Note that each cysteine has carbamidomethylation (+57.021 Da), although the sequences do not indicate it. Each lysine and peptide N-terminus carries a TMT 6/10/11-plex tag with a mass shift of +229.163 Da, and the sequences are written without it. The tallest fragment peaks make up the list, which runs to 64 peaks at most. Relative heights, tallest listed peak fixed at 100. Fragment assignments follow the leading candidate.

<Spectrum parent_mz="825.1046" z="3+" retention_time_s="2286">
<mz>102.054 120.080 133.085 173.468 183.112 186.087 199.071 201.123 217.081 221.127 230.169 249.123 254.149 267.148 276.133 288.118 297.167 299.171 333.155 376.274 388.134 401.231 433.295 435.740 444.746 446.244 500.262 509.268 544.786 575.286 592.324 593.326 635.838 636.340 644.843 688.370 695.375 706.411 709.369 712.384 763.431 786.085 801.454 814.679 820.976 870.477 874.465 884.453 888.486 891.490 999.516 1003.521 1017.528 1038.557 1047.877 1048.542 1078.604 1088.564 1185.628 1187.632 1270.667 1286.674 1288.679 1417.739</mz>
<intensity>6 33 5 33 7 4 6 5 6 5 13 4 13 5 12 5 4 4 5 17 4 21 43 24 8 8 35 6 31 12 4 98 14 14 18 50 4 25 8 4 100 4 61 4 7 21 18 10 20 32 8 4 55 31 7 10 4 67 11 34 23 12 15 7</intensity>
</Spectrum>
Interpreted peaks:
- y1 +K, 376.27
- y2 +G, 433.30
- y3 +C, 593.33
- y3^2, 297.17
- y4 +I, 706.41
- y5 +G, 763.43
- y6 +Q, 891.49
- y7 +F, 1038.56
- y8 +F, 1185.63
- y9 +T, 1286.67
- b2 +TD, 446.24
- b3 +E, 575.29
- b4 +I, 688.37
- b5 +I, 801.45
- b6 +S, 888.49
- b7 +E, 1017.53
- b8 +A, 1088.56
- b9 +V, 1187.63
- b10 +T, 1288.68
- y6-NH3, 874.47
- b6-H2O, 870.48
- b7-H2O, 999.52
- b10-H2O, 1270.67
- b11-H2O, 1417.74
- int(IS-H2O), 183.11
- int(QG), 186.09
- int(SE-H2O), 199.07
- int(IS), 201.12
- int(SE), 217.08
- int(TF-CO), 221.13
- int(TF), 249.12
- int(FQ), 276.13
- int(SEA), 288.12
- int(QGI), 299.17
- int(FQG), 333.16
- E immonium, 102.05
- F immonium, 120.08
- tag ion, 230.17
Candidates, best first:
- TDEIISEAVTFFQGICGK (almost certain, 99%)
Molecular formula: C105[13C]8H179N23[15N]2O34S
Calculated monoisotopic mass: 2472.2976 Da
Precursor error: -2.3 ppm
Explained intensity: 75%
Backbone bonds with an ion: 16 of 17
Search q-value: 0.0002
Source protein: CFEM domain-containing protein (CTHT_0008240, G0S002)
Protein's organism: Chaetomium thermophilum
Order not shown by the fragments: T1-D2

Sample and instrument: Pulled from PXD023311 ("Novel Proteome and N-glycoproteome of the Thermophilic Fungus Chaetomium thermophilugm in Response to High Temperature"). The sample comes from Thermochaetoides thermophila. Sample conditions: strain: CGMCC 3.17990; material: mycelium; medium: CCM medium; time: 3 days growth; temperature: 30, 50 and 55 °C mixed in one TMT set; fraction: 15. The peptides result from digestion with trypsin. How were the spectra acquired? On Q Exactive Plus, using HCD.